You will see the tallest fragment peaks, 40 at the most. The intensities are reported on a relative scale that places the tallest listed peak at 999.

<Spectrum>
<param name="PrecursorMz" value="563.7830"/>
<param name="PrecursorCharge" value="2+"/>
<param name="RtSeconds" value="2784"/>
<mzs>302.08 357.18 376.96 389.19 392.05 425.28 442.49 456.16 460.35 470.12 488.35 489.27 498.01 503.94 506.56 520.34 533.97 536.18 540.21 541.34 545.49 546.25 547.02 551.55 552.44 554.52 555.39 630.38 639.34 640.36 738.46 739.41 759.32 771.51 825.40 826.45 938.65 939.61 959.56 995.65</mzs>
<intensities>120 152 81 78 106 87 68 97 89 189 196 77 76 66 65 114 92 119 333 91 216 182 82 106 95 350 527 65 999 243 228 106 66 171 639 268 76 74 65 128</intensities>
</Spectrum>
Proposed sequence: MGISVVDSYR, confident
Modified residues: none
Molecular formula: C48H79N13O16S
Calculated mass: 1125.5488 Da
Mass error: +2.3 ppm
Matched intensity: 63%
Cleavages seen: 7 of 9
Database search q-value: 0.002
Observed mass: 1125.551 Da
Order not fixed by the main ion series: S8-R10
Explained peaks: 302.08 (b3), 389.19 (b4), 425.28 (y3), 470.12 (y8 2+ or b5-H2O), 488.35 (b5), 489.27 (b5 iso1), 540.21 (y4), 541.34 (y4 iso1), 554.52 (p-H2O 2+), 639.34 (y5), 640.36 (y5 iso1), 738.46 (y6), 739.41 (y6 iso1), 771.51 (b8-H2O), 825.40 (y7), 826.45 (y7 iso1), 938.65 (y8), 995.65 (y9)

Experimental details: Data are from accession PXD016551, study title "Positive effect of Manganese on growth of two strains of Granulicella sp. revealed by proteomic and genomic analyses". The biological source of the sample is Granulicella sp. Sample details: strain: 5B5; genome: CP046444; material: cells (cytosolic protein extract); time: day 4 of growth; medium: PSYL5 medium. Protein cleavage by trypsin. Instrument: LTQ Orbitrap Velos (fragmentation by CID). Fragment masses are of low resolution, good to about 0.5 m/z.